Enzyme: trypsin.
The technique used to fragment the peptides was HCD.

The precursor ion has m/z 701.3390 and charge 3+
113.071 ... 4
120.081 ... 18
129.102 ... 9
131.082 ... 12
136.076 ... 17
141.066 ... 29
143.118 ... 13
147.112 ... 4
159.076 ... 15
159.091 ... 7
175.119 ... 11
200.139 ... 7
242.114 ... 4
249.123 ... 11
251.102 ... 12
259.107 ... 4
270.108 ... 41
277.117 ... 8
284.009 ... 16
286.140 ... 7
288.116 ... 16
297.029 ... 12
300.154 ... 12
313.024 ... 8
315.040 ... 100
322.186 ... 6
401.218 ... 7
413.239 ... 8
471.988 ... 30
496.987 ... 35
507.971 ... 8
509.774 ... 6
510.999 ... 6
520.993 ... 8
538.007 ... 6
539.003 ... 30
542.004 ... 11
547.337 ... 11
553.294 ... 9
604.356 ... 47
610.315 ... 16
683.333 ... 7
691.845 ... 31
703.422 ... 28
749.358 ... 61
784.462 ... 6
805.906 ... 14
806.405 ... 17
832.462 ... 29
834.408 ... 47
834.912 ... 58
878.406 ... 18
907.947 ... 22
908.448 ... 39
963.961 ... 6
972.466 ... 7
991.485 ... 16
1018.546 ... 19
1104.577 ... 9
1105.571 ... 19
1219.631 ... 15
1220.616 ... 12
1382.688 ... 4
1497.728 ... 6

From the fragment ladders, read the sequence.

The precursor ion (m/z 701.3390, charge 3+) has a neutral mass of 2100.995 Da.

From the C-terminus, the y series, with water plus one proton (19.018) as its origin:
y1 175.119: +156.101 = R
y2 322.186: +147.067 = F
y4 547.337: +225.151 = a gap that could be K + P
y5 604.356: +57.019 = G
y6 703.422: +99.066 = V
y7 832.462: +129.040 = E
y8 1018.546: +186.084 = W
y9 1105.571: +87.025 = S
y10 1219.631: +114.060 = N
y11 1382.688: +163.057 = Y
y12 1497.728: +115.040 = D
Spacing between the final y ion and MH+: 604.27 = a gap, left open

b ions in order from the N-terminus, measured from a proton (1.007):
b2 159.076: +158.069 = a gap that could be A + S, or G + T
b3 288.116: +129.040 = E

The complement of y 1497.728 lies 317.17 from b 288.116: a gap, left open

Together the steps give (158.069 Da)E(317.17 Da)DYNSWEVG(225.151 Da)FR, with each open stretch written as its mass.

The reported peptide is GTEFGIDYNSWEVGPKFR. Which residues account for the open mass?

GT weighs 158.069, for the gap of 158.069.
FGI weighs 317.174, for the gap of 317.17.
PK weighs 225.148, for the gap of 225.151.
Calculated mass 2100.991 Da; observed 2100.995 Da.

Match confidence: 99%
Peak labels:
| m/z | ion |
|---|---|
| 120.081 | imm. F |
| 131.082 | a2 |
| 136.076 | imm. Y |
| 141.066 | b2-H2O |
| 159.076 | b2 |
| 159.091 | imm. W |
| 175.119 | y1 |
| 249.123 | internal-EF-CO |
| 259.107 | internal-EF-H2O |
| 270.108 | b3-H2O |
| 277.117 | internal-EF |
| 286.140 | internal-GID |
| 288.116 | b3 |
| 322.186 | y2 |
| 509.774 | y8++ |
| 547.337 | y4 |
| 553.294 | y9++ |
| 604.356 | y5 |
| 610.315 | y10++ |
| 683.333 | y11-NH3++ |
| 691.845 | y11++ |
| 703.422 | y6 |
| 749.358 | y12++ |
| 805.906 | y13++ |
| 806.405 | y13++ M+1 |
| 832.462 | y7 |
| 834.408 | y14++ |
| 834.912 | y14++ M+1 |
| 907.947 | y15++ |
| 908.448 | y15++ M+1 |
| 963.961 | y16-NH3++ |
| 972.466 | y16++ |
| 1018.546 | y8 |
| 1105.571 | y9 |
| 1219.631 | y10 |
| 1382.688 | y11 |
| 1497.728 | y12 |